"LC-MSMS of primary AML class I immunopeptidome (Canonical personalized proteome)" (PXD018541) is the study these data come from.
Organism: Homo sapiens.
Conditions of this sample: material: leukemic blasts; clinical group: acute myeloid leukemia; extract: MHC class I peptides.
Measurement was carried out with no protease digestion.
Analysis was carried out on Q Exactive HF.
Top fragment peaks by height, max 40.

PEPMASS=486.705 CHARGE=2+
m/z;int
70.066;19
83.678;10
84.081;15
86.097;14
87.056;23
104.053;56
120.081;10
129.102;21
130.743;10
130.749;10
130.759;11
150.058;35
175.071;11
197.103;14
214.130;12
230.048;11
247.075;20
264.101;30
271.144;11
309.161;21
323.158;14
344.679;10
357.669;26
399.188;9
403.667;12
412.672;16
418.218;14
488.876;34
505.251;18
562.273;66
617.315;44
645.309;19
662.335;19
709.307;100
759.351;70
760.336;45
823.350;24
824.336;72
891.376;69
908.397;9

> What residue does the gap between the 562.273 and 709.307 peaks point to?
The difference is 147.034, which corresponds to methionine (M) with oxidation, residue mass 147.035.

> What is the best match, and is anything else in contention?
- GRFGSGM[Oxidation]NM | 99%

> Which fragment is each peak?
y1: 150.058
y2: 264.101
b2: 214.130
b4: 418.218
b5: 505.251
b6: 562.273
b7: 709.307
b8: 823.350
y2-NH3: 247.075
b2-NH3: 197.103
b7-CH4SO: 645.309
b8-CH4SO: 759.351
b8-NH3++: 403.667
imm(N): 87.056
imm(M): 104.053
imm(F): 120.081